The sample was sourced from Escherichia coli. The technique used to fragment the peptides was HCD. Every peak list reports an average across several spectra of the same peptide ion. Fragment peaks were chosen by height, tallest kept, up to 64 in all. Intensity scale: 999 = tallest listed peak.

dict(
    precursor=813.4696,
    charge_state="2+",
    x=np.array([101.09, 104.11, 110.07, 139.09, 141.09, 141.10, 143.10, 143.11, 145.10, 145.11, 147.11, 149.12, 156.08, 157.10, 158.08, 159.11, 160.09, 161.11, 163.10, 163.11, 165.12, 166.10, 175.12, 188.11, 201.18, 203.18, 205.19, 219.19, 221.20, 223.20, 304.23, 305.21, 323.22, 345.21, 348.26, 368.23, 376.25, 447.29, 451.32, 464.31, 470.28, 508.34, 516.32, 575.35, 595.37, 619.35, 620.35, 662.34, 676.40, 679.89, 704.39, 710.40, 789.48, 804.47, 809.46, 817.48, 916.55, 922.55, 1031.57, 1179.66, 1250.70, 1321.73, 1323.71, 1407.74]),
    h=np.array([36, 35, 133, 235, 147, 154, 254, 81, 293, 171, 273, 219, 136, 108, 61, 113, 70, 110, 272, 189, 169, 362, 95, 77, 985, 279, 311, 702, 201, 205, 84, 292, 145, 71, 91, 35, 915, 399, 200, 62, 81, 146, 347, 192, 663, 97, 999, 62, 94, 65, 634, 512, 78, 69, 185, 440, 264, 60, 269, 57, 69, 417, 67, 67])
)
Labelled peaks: {"y1": 451.32, "y2": 508.34, "y3": 595.37, "y4": 710.40, "y5": 809.46, "y6": 922.55, "y8": 1179.66, "y9": 1250.70, "b1": 376.25, "b2": 447.29, "b3": 575.35, "b4": 704.39, "b5": 817.48, "b6": 916.55, "b7": 1031.57, "a1": 348.26, "a4": 676.40, "a5": 789.48, "precursor-H2O²⁺": 804.47, "tag ion": 305.21}
Rank 1: [iTRAQ8plex]-AAQEIVN[Deamidated]SGK[iTRAQ8plex], probability 99%
Formula: C56[13C]14H120N18[15N]2O23 | Theoretical neutral mass: 1624.9246 Da | Bond coverage: 9 of 9